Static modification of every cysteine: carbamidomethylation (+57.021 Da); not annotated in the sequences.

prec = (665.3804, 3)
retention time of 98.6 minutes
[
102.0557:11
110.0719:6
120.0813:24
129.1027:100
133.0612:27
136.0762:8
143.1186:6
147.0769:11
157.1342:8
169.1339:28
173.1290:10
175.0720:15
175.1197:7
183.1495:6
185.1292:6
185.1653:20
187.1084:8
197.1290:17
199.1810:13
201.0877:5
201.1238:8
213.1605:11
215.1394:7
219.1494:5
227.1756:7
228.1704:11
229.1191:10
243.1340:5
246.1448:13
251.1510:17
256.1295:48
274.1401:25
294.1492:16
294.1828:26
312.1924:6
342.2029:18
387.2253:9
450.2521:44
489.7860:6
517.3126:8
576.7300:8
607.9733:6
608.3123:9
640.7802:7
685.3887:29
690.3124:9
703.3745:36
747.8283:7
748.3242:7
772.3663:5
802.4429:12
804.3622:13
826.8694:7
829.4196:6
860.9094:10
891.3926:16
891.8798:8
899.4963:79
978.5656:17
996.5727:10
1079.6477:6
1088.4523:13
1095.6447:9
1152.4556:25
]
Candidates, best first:
#1 KVIDTGAPLTVPVGEATLGR | 90%
Theoretical neutral mass: 1993.1208 Da | Precursor mass error: -0.7 ppm | Bonds covered: 8 of 19 | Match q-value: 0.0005 | Protein match: ATP synthase subunit beta, chloroplastic (atpB, P06284) | Location: 88-107 | Species: Marchantia polymorpha | Specificity: one end was not made by the enzyme | Order not fixed by the main ion series: K1-V2, I3-A7, P8-T10, G14-E15, A16-G19
Matched peaks: y1 +R at 175.12 | y5 at 517.31 | y7 +GE at 703.37 | y8 +V at 802.44 | y9 +P at 899.50 | y9 2+ at 450.25 | b2 +KV at 228.17 | b7 at 685.39 | b10 +PLT at 996.57 | b11 +V at 1095.64 | b10-H2O at 978.57 | b10-H2O 2+ at 489.79 | int(PLT-H2O) at 294.18 | int(PLT) at 312.19 | Imm-E at 102.06

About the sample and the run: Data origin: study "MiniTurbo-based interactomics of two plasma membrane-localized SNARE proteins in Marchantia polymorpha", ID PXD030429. Origin (species): Marchantia polymorpha. Cleaved with trypsin. Spectra were recorded on Q Exactive using HCD fragmentation.